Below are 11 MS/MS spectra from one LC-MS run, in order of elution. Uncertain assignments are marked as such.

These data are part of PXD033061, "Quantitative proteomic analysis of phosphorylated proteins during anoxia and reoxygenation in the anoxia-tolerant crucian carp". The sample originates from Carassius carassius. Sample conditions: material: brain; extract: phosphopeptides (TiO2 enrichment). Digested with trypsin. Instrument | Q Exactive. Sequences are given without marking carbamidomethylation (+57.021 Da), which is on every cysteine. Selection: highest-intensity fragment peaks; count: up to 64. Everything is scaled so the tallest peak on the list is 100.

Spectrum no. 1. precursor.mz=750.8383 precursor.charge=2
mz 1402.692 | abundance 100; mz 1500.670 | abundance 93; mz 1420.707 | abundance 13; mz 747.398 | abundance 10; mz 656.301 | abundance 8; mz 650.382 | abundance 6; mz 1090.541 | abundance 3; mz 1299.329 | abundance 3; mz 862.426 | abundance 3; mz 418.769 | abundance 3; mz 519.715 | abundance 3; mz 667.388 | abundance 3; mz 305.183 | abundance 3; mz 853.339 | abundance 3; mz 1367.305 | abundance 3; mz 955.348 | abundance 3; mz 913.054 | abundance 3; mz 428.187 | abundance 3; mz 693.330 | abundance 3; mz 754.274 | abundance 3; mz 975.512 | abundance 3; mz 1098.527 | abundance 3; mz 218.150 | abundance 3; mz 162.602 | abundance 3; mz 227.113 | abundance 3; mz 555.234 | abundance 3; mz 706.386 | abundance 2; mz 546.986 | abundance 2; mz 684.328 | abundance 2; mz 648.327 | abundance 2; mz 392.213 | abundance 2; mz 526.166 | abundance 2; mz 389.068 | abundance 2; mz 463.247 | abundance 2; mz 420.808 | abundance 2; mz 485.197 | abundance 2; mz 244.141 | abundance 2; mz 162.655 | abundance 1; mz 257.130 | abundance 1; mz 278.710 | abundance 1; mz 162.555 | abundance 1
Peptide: SRS(+79.97)DIDVNAASSAK [highly likely]; else S(+79.97)RSDIDVNAASSAK [less likely]
Same sequence; the site is what is uncertain.
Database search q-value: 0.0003
Fragment ions for the first candidate: 218.150 y2 | 305.183 y3 | 392.213 y4 | 463.247 y5 | 648.327 y7 | 747.398 y8 | 862.426 y9 | 975.512 y10 | 1090.541 y11 | 244.141 b2 | 526.166 b4 | 754.274 b6 | 853.339 b7 | 519.715 b9 2+ | 555.234 b10 2+ | 227.113 b2-NH3 | 428.187 b4-H3PO4 | 656.301 b6-H3PO4 | 1098.527 b11-H3PO4 | 1500.670 precursor

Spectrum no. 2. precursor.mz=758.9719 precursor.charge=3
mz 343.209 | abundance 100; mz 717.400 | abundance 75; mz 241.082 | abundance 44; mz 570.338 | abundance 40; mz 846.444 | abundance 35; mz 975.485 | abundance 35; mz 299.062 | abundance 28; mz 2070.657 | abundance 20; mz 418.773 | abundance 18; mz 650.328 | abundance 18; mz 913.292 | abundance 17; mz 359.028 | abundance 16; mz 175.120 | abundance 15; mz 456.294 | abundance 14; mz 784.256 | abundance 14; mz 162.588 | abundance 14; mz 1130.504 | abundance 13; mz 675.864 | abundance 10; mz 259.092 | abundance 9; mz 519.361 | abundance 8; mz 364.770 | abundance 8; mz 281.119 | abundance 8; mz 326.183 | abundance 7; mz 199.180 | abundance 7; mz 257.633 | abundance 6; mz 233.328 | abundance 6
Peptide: RSS(+79.97)DEEEEEEEEFNLPAR [about even]; else RS(+79.97)SDEEEEEEEEFNLPAR [about even]
Same sequence; the site is what is uncertain.
Fragment ions for the first candidate: 175.120 y1 | 343.209 y3 | 456.294 y4 | 570.338 y5 | 717.400 y6 | 846.444 y7 | 975.485 y8 | 784.256 b6 | 913.292 b7 | 326.183 y3-NH3 | 241.082 int(EE-H2O) | 259.092 int(EE)

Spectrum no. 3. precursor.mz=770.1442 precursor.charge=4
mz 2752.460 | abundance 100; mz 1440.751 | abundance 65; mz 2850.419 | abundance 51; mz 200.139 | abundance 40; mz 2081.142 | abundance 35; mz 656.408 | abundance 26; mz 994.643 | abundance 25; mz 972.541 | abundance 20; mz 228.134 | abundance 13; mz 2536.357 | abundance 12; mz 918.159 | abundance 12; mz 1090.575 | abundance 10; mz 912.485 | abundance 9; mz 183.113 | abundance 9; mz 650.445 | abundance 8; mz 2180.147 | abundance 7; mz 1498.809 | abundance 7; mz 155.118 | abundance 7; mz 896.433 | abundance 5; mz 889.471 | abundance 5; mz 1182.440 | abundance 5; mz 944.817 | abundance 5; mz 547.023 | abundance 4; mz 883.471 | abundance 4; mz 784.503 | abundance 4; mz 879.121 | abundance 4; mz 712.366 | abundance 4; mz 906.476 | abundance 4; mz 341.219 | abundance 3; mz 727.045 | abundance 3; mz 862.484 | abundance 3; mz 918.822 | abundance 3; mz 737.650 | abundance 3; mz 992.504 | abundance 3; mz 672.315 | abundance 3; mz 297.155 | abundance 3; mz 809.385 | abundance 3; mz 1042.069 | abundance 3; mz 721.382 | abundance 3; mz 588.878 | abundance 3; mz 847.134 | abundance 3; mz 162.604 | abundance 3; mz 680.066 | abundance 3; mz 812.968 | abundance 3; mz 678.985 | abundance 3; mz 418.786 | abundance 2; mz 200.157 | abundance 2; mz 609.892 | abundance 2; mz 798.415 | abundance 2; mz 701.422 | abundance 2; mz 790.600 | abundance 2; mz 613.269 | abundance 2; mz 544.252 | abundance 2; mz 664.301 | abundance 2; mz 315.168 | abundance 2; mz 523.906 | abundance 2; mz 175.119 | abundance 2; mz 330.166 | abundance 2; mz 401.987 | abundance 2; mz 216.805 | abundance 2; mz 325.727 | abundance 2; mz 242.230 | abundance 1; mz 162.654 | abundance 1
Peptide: NLSEIENVHGYVSHSHIS(+79.97)PLKPALVTR [highly likely]
Fragment ions: 175.119 y1 | 656.408 y6 | 784.503 y7 | 994.643 y9 | 1498.809 y13 | 727.045 y19 3+ | 2850.419 y25 | 228.134 b2 | 315.168 b3 | 588.878 y11-H3PO4 2+ | 812.968 y15-H3PO4 2+ | 972.541 y18-H3PO4 2+ | 2081.142 y19-H3PO4 | 2536.357 y23-H3PO4 | 2752.460 y25-H3PO4 | 297.155 b3-H2O | 200.139 a2 | 330.166 int(LSE)

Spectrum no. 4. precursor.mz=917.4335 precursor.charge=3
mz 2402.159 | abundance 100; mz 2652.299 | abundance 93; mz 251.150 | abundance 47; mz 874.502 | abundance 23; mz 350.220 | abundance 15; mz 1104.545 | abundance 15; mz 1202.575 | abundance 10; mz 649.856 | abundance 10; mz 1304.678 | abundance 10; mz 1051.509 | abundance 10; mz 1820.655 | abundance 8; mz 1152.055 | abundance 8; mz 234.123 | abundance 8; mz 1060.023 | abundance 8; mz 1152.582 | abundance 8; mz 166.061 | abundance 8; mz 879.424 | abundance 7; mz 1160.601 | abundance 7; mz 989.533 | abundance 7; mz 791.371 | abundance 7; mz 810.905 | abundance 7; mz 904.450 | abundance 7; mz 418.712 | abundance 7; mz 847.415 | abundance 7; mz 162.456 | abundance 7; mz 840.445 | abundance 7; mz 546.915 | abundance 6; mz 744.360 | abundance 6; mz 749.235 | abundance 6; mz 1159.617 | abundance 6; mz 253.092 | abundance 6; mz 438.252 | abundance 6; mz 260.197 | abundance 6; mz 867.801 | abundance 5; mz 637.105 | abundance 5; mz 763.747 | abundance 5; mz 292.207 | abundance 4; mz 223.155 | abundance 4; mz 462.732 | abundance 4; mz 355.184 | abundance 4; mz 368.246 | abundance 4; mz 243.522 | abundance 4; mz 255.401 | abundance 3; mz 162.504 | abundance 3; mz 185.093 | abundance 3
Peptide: IHVS(+79.97)DQELQSASASIDDSRLEELK [highly likely]
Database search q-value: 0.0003
Fragment ions: 260.197 y2 | 874.502 y7 | 989.533 y8 | 1104.545 y9 | 1304.678 y11 | 810.905 y15 2+ | 1060.023 y19 2+ | 251.150 b2 | 350.220 b3 | 1051.509 y19-NH3 2+ | 1152.055 y21-H3PO4 2+ | 2402.159 y22-H3PO4 | 791.371 b7-H3PO4 | 904.450 b8-H3PO4 | 223.155 a2

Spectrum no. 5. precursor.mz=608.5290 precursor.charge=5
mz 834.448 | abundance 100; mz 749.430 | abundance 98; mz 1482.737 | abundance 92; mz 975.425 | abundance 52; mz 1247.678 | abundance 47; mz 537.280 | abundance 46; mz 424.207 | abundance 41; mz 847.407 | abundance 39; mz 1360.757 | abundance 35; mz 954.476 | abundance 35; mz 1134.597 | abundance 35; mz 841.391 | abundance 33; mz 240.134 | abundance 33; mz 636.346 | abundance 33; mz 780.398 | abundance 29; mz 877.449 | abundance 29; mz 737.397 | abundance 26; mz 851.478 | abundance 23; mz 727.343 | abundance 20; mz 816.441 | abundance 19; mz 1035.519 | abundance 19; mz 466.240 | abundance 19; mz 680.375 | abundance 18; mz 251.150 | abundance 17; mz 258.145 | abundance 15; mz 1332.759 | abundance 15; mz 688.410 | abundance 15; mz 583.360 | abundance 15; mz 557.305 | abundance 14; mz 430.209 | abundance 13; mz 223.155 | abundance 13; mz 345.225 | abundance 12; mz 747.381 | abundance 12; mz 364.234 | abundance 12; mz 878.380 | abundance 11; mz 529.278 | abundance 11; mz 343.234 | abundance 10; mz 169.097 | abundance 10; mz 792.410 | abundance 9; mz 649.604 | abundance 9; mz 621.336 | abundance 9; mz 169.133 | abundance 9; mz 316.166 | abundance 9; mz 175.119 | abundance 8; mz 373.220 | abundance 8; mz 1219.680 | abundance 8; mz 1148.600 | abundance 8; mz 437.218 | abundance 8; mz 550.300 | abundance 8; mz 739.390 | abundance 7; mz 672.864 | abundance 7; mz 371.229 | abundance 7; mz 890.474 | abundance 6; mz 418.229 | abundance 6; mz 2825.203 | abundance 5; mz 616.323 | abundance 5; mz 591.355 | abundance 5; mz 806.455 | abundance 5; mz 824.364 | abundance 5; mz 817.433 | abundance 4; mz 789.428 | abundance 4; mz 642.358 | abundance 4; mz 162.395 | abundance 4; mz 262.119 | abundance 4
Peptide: HIADLAGNKDVILPVPAFNVINGGSHAGNK [highly likely]
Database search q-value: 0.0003
Fragment ions: 727.343 y8 | 841.391 y9 | 954.476 y10 | 1482.737 y15 | 251.150 b2 | 437.218 b4 | 550.300 b5 | 621.336 b6 | 792.410 b8 | 1035.519 b10 | 1134.597 b11 | 1247.678 b12 | 1360.757 b13 | 824.364 y9-NH3 | 223.155 a2 | 1219.680 a12 | 1332.759 a13 | 316.166 int(PAF) | 430.209 int(PAFN) | 529.278 int(PAFNV) | 642.358 int(PAFNVI)

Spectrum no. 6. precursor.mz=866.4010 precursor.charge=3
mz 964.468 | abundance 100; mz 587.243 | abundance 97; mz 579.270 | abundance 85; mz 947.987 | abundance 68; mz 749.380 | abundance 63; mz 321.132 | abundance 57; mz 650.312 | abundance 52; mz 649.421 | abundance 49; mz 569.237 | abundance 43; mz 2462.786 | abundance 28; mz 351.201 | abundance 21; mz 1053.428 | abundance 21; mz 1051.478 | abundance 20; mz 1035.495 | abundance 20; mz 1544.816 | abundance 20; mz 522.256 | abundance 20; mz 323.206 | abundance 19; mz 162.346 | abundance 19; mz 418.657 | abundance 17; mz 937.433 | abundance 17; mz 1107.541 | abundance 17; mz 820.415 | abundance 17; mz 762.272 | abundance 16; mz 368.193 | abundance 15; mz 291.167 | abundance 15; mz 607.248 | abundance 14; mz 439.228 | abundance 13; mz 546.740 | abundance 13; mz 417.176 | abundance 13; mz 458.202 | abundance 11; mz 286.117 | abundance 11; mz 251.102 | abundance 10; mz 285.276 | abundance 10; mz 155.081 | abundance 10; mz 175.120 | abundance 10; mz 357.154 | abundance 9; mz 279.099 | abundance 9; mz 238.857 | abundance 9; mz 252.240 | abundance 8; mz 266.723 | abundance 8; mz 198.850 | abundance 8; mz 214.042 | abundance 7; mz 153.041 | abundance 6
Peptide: TSS(+79.97)FAEPPGVPGAAAAAAGSAVAGGSSSGK [about even]; else TS(+79.97)SFAEPPGVPGAAAAAAGSAVAGGSSSGK [less likely]; else T(+79.97)SSFAEPPGVPGAAAAAAGSAVAGGSSSGK [less likely]
Same sequence; the site is what is uncertain.
Fragment ions for the first candidate: 291.167 y3 | 522.256 y6 | 579.270 y7 | 650.312 y8 | 749.380 y9 | 820.415 y10 | 964.468 y12 | 1035.495 y13 | 947.987 y24 2+ | 1053.428 b10 | 155.081 int(PG) | 351.201 int(PPGV) | 368.193 int(PGAAA) | 439.228 int(PGAAAA)

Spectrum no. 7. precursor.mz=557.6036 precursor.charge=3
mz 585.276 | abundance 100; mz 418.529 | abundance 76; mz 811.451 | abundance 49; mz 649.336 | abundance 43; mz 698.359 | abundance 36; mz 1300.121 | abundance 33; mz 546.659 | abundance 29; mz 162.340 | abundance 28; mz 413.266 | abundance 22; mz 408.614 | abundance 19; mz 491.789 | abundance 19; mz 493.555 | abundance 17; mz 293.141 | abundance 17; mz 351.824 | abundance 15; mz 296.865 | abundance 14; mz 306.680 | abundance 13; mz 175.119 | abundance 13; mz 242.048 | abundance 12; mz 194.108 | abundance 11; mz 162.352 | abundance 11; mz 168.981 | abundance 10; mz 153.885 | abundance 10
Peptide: DCGIEWVILGHSER [highly likely]
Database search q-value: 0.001
Fragment ions: 175.119 y1 | 585.276 y5 | 293.141 y5 2+ | 698.359 y6 | 811.451 y7

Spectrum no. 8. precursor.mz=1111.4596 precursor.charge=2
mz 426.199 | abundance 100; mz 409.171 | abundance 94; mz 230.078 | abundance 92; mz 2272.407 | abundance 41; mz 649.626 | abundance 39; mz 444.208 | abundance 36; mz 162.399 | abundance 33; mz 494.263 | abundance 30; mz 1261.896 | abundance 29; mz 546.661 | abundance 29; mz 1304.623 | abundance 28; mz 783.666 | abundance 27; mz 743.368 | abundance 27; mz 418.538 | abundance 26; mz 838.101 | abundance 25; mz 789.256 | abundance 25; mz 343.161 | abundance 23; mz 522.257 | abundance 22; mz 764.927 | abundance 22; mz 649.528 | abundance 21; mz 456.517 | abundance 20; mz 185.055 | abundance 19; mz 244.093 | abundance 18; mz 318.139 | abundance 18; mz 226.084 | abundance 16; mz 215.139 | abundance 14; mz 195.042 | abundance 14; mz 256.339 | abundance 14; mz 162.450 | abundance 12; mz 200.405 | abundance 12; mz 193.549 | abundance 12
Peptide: DNLTLWTSENQGDEAGDNEN [about even]; else DNLTLWTSDQQDDEGGEANN [less likely]
Another sequence also explains some of the peaks.
Fragment ions for the first candidate: 230.078 b2 | 343.161 b3 | 444.208 b4 | 743.368 b6 | 244.093 y2-H2O | 426.199 b4-H2O

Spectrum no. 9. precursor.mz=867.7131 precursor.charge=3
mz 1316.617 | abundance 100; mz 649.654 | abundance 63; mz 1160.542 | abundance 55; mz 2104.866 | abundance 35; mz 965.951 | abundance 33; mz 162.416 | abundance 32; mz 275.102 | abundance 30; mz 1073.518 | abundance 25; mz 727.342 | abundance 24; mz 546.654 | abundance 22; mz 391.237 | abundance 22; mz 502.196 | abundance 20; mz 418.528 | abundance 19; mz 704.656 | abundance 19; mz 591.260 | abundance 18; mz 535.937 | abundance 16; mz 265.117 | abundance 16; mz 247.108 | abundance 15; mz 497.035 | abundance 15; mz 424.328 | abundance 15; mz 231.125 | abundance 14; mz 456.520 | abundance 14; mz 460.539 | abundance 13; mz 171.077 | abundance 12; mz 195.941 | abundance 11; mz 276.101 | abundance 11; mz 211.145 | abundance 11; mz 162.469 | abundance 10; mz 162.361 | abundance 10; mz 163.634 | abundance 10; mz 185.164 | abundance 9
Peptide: EYGSTS(+79.97)SIDKHGVSGESFFDMLK [less likely]; else EYGSTSS(+79.97)IDKHGVSGESFFDMLK [less likely]; else EYGS(+79.97)TSSIDKHGVSGESFFDMLK [less likely]; else EYGST(+79.97)SSIDKHGVSGESFFDMLK [less likely]
Same sequence; the site is what is uncertain.
Fragment ions for the first candidate: 391.237 y3 | 1160.542 y10 | 1316.617 y12 | 727.342 y13 2+ | 275.102 b2-H2O | 265.117 a2

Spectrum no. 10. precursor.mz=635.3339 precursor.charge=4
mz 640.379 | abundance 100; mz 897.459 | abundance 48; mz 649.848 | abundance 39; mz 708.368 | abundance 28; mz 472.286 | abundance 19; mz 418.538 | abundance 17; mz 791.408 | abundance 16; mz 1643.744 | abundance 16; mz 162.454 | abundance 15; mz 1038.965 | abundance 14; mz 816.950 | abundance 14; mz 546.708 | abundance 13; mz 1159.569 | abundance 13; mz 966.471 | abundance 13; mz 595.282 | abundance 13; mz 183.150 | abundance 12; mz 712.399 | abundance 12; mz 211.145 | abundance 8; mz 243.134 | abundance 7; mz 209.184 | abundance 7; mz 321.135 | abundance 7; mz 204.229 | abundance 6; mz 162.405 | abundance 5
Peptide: TGHADLLTPLLTKLS(+79.97)PCPASPLR [more likely than not]; else TGHADLLT(+79.97)PLLTKLSPCPASPLR [less likely]
Same sequence; the site is what is uncertain.
Fragment ions for the first candidate: 472.286 y4 | 640.379 y6 | 897.459 y8 | 595.282 b6 | 708.368 b7 | 791.408 b8-H2O | 183.150 int(PL-CO) | 211.145 int(PL)

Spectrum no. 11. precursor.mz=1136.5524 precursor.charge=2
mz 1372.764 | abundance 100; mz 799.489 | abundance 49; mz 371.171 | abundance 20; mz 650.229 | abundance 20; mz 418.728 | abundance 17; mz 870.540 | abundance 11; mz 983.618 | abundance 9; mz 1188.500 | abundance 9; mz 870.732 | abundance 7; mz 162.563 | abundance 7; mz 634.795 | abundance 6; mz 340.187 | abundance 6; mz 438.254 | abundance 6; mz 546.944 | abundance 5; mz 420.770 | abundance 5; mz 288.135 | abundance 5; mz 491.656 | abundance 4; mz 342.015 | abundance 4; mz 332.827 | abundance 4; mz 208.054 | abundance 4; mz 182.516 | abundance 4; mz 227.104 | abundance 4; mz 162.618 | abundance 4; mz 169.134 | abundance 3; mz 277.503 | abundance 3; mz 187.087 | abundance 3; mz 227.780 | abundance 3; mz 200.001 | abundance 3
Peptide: TWT(+79.97)LCGTPEYLAPEIILSK [about even]; else TWTLCGT(+79.97)PEYLAPEIILSK [less likely]
Same sequence; the site is what is uncertain.
Fragment ions for the first candidate: 799.489 y7 | 870.540 y8 | 983.618 y9 | 1372.764 y12 | 288.135 b2 | 371.171 b3-H3PO4 | 227.104 int(PE) | 340.187 int(PEI)